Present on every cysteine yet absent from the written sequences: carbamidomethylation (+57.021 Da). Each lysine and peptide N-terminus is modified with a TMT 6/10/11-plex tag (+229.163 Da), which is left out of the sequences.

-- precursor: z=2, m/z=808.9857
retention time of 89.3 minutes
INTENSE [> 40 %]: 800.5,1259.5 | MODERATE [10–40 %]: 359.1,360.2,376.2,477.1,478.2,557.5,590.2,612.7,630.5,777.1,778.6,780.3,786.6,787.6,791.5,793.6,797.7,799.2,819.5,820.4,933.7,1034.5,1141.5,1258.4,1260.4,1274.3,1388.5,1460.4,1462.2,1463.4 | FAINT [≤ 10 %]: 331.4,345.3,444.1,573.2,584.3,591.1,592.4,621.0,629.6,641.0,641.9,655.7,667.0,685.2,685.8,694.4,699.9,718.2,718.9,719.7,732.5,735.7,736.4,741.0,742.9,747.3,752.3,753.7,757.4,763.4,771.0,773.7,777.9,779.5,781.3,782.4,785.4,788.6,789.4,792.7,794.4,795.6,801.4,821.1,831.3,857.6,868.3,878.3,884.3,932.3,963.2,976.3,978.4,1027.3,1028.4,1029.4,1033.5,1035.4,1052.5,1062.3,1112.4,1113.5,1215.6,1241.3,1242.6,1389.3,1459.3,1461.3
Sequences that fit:
#1 EPQTITQLTK (99%)
Modifications: only the fixed ones
Calculated mass: 1615.9551 Da
Precursor mass error: +1.1 ppm
Intensity explained: 19%
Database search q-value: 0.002
Annotation:
mz,ion
376.2,y(1)
477.1,y(2)
590.2,y(3)
718.2,y(4)
819.5,y(5)
932.3,y(6)
1033.5,y(7)
1258.4,y(9)
359.1,b(1)
584.3,b(3)
685.2,b(4)
1027.3,b(7)
573.2,y(3)-NH3
780.3,b(5)-H2O
360.2,b(1) 13C
591.1,y(3) 13C

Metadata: Species in the dataset: Homo sapiens and Mus musculus. Conditions of this sample: material: hippocampus; tmt channels: Ubqln2 knockout and wild type littermates mixed; method: TMT10-plex SPS-MS3, Orbitrap Fusion; fraction: 7. Peptides were generated by digestion with trypsin. Ions fragmented via CID. Expect fragment mass errors of up to 0.5 m/z.